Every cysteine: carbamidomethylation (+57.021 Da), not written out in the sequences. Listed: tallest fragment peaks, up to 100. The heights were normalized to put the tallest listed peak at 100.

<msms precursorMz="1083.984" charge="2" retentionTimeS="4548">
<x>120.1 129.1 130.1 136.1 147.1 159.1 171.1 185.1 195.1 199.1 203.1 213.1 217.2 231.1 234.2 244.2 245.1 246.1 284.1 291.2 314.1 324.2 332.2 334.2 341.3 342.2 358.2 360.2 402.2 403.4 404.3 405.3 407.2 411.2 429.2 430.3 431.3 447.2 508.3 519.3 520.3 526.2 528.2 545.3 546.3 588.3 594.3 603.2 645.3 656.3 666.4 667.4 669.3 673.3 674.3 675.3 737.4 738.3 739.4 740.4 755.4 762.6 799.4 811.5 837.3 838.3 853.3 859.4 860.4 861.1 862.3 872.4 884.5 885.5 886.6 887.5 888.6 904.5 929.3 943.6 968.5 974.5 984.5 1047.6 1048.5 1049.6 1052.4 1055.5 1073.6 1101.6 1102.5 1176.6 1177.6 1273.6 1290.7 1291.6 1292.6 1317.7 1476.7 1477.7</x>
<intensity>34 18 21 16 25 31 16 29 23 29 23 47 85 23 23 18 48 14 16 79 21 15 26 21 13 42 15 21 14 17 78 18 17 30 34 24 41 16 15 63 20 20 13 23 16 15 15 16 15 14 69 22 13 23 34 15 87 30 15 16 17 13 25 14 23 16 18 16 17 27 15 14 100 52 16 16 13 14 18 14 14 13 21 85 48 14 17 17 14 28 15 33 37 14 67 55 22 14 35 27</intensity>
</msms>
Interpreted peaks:
147.1 y1 +K
234.2 y2 +S
291.2 y3 +G
404.3 y4 +I
519.3 y5 +D
666.4 y6 +F
737.4 y7 +A
884.5 y8 +F
1047.6 y9 +Y
1176.6 y10 +E
1290.7 y11 +N
1476.7 y12 +W
861.1 y14 2+ +PF
904.5 y15 2+ +S
231.1 b2 +ET
360.2 b3 +E
447.2 b4 +S
129.1 y1-H2O
217.2 y2-NH3
1273.6 y11-NH3
213.1 b2-H2O
342.2 b3-H2O
429.2 b4-H2O
526.2 b5-H2O
673.3 b6-H2O
859.4 b7-H2O
974.5 b8-NH3
203.1 a2
332.2 a3
120.1 Imm-F
136.1 Imm-Y
159.1 Imm-W
405.3 y4 iso1
520.3 y5 iso1
667.4 y6 iso1
738.3 y7 iso1
885.5 y8 iso1
1048.5 y9 iso1
1291.6 y11 iso1
1477.7 y12 iso1
Proposed peptide: ETESPFWNEYFAFDIGSK, firm
Modifications: none | Molecular formula: C102H135N21O32 | Calculated mass: 2165.9582 Da | Neutral mass: 2165.953 Da | Residues the ladder does not order: E1-T2, P5-F6

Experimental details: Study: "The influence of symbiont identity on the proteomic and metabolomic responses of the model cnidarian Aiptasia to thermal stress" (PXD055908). The sample under study is from Exaiptasia diaphana. The study asks how the identity of the dinoflagellate symbiont (native Breviolum minutum versus non-native Symbiodinium microadriaticum or Durusdinium trenchii) shapes the host proteome and metabolome response of the anemone Aiptasia to heat stress. Inoculated anemones were kept at control temperature or ramped to 32 °C, with 5 replicate jars per symbiont and temperature, and the host fraction was analysed. For digestion, trypsin was used. Instrument used: Orbitrap Fusion Lumos. Fragmentation used: HCD. Expect fragment mass errors of up to 0.5 m/z.